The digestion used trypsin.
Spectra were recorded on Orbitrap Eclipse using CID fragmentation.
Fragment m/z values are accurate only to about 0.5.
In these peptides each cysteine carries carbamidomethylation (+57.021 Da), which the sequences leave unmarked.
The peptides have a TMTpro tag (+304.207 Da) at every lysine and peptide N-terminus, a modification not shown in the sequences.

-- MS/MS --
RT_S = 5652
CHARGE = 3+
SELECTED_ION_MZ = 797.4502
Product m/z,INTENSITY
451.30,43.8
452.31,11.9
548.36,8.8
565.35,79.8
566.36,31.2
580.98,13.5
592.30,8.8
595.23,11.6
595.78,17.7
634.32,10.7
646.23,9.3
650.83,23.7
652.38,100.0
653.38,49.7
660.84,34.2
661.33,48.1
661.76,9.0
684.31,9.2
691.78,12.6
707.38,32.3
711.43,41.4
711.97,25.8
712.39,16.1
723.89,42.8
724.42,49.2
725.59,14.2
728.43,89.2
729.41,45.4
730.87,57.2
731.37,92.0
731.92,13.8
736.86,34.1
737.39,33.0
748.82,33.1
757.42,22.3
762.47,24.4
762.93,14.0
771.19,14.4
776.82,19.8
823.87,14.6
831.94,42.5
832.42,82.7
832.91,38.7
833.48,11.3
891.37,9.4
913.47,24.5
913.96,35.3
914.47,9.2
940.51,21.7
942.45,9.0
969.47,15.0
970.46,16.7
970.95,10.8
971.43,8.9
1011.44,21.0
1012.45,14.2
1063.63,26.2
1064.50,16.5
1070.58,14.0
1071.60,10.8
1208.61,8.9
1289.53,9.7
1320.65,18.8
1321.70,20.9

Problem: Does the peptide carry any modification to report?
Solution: No, none to report.

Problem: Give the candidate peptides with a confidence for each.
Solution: FTVPWQSGITGIAYNK, 99%

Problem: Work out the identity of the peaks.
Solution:
- y1, 451.30
- y2-17, 548.36
- y2, 565.35
- y2 iso1, 566.36
- y8^2, 592.30
- b3-18, 634.32
- b3, 652.38
- b3 iso1, 653.38
- b9^2, 661.33
- b10^2, 711.43
- y3, 728.43
- y3 iso1, 729.41
- b11-18^2, 730.87
- b13^2, 832.42
- b14^2, 913.96
- y6, 969.47
- b15^2 or y15^2, 970.46
- b6, 1063.63
- b6 iso1, 1064.50
- y7, 1070.58
- y7 iso1, 1071.60
- b9, 1320.65

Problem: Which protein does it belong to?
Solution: Putrescine ABC transporter putrescine-binding protein PotF (KY5_5813, A0A291QGK1), residues 156 to 171.